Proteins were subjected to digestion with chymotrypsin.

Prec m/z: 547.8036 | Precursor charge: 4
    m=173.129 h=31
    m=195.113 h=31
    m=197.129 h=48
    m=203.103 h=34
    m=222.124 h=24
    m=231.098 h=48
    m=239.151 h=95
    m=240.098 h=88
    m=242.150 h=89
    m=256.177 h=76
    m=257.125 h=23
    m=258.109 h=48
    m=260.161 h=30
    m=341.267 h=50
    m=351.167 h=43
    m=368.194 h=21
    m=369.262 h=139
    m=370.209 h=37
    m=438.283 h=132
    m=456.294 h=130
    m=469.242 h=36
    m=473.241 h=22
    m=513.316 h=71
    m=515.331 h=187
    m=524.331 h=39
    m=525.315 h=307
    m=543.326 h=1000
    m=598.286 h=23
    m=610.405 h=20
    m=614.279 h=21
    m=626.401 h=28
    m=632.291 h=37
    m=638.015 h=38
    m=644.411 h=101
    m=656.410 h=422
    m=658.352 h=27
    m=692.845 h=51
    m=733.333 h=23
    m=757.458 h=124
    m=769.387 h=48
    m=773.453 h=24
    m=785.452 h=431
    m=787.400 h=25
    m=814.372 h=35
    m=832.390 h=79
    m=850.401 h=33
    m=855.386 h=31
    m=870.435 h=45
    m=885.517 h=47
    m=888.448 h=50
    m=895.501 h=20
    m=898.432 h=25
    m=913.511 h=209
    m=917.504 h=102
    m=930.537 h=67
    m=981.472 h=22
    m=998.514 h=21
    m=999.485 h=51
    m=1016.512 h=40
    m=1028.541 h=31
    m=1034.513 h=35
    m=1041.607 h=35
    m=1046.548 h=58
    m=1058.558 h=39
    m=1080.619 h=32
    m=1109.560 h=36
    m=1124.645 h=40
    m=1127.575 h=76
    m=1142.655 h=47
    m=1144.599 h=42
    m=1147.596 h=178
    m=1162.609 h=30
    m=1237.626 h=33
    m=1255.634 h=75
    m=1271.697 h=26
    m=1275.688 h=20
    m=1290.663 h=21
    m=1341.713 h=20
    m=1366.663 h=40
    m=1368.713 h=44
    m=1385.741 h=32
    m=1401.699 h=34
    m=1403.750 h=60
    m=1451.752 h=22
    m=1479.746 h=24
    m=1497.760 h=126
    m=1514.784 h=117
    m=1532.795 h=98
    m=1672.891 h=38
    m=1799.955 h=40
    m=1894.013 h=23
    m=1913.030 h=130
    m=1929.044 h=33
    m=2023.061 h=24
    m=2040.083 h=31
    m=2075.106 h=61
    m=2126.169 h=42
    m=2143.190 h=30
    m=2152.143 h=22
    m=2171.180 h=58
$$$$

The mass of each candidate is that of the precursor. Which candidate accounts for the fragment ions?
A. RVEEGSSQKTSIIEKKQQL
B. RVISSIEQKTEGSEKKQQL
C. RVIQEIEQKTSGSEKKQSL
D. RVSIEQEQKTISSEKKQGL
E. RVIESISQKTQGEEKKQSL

Answer: B
Number of matched b and y ions: 7 for A, 21 for B, 3 for C, 2 for D and 10 for E.

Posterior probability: 0.99
Fragment matches: 260.161 [y2 +QL], 644.411 [y5 +KKQ], 773.453 [y6 +E], 917.504 [y8 +GS], 1046.548 [y9 +E], 1147.596 [y10 +T], 1275.688 [y11 +K], 1403.750 [y12 +Q], 1532.795 [y13 +E], 256.177 [b2 +RV], 369.262 [b3 +I], 456.294 [b4 +S], 543.326 [b5 +S], 656.410 [b6 +I], 785.452 [b7 +E], 913.511 [b8 +Q], 1041.607 [b9 +K], 1142.655 [b10 +T], 1271.697 [b11 +E], 1672.891 [b15], 1929.044 [b17 +KQ], 242.150 [y2-H2O], 370.209 [y3-H2O], 1028.541 [y9-H2O], 1385.741 [y12-H2O], 1514.784 [y13-H2O], 239.151 [b2-NH3], 438.283 [b4-H2O], 525.315 [b5-H2O], 895.501 [b8-H2O], 1124.645 [b10-H2O], 2040.083 [b18-NH3], 341.267 [a3], 515.331 [a5], 757.458 [a7], 885.517 [a8], 203.103 [internal-TE-CO], 231.098 [internal-TE], 240.098 [internal-EQ-H2O], 257.125 [internal-QQ], 258.109 [internal-EQ], 513.316 [internal-KKQQ]